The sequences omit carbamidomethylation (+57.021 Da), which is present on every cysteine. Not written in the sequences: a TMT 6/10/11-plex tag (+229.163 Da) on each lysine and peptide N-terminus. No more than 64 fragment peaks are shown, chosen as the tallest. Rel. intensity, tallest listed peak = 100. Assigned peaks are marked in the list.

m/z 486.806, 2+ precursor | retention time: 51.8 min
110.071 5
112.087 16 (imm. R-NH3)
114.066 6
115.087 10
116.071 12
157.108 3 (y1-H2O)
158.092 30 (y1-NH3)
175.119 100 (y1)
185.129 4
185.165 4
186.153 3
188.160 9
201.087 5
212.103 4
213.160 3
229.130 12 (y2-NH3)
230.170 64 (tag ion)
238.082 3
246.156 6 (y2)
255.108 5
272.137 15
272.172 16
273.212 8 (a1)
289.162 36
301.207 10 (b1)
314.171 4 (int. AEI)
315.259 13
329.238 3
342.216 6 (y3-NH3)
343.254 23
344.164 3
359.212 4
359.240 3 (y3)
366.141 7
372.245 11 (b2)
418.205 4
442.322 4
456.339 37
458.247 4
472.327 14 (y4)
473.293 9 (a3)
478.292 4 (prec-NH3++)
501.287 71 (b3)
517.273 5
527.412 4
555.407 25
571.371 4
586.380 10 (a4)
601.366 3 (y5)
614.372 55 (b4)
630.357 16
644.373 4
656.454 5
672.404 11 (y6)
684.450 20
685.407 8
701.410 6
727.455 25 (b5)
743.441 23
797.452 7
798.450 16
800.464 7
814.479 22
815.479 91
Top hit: AAEILAR (highly likely)
Modified residues: only the fixed ones
Formula: C40[13C]4H78N11[15N]O12
Calculated monoisotopic mass: 971.5967 Da
Observed mass: 971.597 Da

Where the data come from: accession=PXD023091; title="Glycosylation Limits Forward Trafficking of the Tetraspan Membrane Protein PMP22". Sample from Homo sapiens. The sample: strain: HEK293; material: cell lysate; treatment: anti-myc co-immunoprecipitation (PMP22 bait); extract: anti-myc immunoprecipitate; method: TMT 6-plex, MudPIT LC-MS/MS. The protease here was trypsin. Fragment ions were generated by HCD.